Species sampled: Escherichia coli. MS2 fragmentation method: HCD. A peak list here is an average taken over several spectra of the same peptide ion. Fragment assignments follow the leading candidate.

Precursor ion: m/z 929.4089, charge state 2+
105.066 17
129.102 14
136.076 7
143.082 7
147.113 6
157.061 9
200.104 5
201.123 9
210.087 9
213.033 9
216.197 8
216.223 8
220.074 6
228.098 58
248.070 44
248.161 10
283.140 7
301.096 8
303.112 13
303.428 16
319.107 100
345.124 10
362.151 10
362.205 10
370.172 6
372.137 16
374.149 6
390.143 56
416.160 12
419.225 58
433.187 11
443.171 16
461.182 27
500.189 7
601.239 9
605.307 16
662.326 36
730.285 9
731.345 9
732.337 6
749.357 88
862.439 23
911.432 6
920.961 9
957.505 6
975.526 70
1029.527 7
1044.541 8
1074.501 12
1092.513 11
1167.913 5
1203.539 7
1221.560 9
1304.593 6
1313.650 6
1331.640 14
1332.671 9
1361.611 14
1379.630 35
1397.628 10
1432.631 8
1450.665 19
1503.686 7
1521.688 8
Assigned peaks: 319.107 is b3 | 749.357 is y7 | 975.526 is y9 | 419.225 is y4 | 390.143 is b4 | 248.070 is b2 | 662.326 is y6 | 1379.630 is y13-H2O | 461.182 is b5 | 862.439 is y8 | 1450.665 is y14-H2O | 443.171 is b5-H2O | 372.137 is b4-H2O | 605.307 is y5 | 129.102 is y1-H2O | 303.112 is int. C[Carbamidomethyl]AA | 1092.513 is y10-H2O | 433.187 is a5 | 248.161 is y2 | 362.205 is y3 | 1397.628 is y13 | 362.151 is a4 | 601.239 is b7-H2O | 730.285 is b8-H2O | 201.123 is int. IS | 731.345 is y7-H2O | 1221.560 is y11-H2O | 301.096 is b3-H2O | 1521.688 is y15-H2O | 500.189 is b6-H2O | 143.082 is int. AA | 374.149 is int. C[Carbamidomethyl]AAA | 220.074 is a2 | 732.337 is y7-NH3 | 147.113 is y1 | 200.104 is int. AAG
Match: SC[Carbamidomethyl]AAAGTEC[Dioxidation]LISGWGNTK (99%)
Modifications: carbamidomethylation on C2 and dioxidation on C9; Molecular formula: C75H120N22O29S2; Calculated monoisotopic mass: 1856.8033 Da; Matched intensity: 73%